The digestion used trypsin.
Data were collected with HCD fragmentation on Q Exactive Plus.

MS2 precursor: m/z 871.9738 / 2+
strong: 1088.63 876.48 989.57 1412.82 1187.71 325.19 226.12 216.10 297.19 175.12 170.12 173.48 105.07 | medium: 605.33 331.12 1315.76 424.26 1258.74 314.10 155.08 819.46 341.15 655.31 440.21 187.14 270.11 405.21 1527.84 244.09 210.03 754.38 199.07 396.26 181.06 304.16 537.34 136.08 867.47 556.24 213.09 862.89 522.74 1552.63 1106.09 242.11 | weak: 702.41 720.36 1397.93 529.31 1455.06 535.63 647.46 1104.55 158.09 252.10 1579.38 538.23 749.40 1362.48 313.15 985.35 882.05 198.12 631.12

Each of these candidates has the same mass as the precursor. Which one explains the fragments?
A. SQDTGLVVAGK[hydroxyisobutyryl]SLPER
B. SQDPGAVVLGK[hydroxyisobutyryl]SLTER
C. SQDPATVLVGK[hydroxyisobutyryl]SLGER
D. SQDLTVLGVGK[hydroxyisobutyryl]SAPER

SQDPGAVVLGK[hydroxyisobutyryl]SLTER, option B. Matched b and y ions by option: 6 for A, 19 for B, 7 for C and 6 for D.

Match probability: 0.90
Fragment matches:
155.08 internal PG
158.09 y1-NH3
175.12 y1
199.07 b2-NH3
213.09 internal DP
216.10 b2
226.12 internal PGA
244.09 internal QD
270.11 internal DPG
304.16 y2
314.10 b3-NH3
325.19 internal PGAV
331.12 b3
341.15 internal QDP
405.21 y3
424.26 internal PGAVV
537.34 internal PGAVVL
538.23 b6-H2O
556.24 b6
605.33 y5
655.31 b7
754.38 b8
819.46 y6
867.47 b9
876.48 y7
989.57 y8
1088.63 y9
1187.71 y10
1258.74 y11
1315.76 y12
1412.82 y13
1527.84 y14